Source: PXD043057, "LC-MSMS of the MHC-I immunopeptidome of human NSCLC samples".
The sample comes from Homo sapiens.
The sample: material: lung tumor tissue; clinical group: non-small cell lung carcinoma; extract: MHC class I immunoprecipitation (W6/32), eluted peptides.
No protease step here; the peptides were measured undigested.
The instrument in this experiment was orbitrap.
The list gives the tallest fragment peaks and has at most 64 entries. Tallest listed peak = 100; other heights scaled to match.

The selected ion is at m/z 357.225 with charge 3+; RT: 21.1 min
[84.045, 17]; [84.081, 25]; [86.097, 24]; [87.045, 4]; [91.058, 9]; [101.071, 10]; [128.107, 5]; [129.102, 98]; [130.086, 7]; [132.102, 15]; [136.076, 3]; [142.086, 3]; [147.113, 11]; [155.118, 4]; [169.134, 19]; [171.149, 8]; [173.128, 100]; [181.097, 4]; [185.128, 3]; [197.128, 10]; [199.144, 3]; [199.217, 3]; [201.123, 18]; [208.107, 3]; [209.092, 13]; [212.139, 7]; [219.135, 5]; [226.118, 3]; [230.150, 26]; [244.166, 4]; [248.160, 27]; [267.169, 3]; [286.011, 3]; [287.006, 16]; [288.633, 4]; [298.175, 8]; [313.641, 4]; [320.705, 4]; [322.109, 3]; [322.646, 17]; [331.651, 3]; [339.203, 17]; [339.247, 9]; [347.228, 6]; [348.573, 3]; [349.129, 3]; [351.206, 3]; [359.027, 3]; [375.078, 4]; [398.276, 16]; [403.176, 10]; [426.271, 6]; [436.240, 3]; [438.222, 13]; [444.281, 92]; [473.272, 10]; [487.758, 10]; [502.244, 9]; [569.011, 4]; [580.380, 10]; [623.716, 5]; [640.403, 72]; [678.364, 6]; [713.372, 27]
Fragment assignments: 147.113 is y1, 248.160 is y2, 347.228 is y3, 444.281 is y4, 640.403 is y6, 320.705 is y6^2, 201.123 is b2, 129.102 is y1-18, 130.086 is y1-17, 230.150 is y2-18, 426.271 is y4-18, 173.128 is a2, 169.134 is internal PV-28, 197.128 is internal PV, 298.175 is internal PVT, 84.081 is imm. K-17
Top candidate: TVTKPVPVTK
Match confidence: 0.99
Runners-up: none close
PTMs: none; Elemental formula: C49H88N12O14; Intensity explained: 59%; Cleavages seen: 6 of 9; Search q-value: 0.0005; Protein: Zinc finger protein 512B (ZNF512B, Q96KM6); Protein's organism: Homo sapiens; Neutral mass: 1068.653 Da; Residues the ladder does not order: T1-V2, T3-K4, P5-V6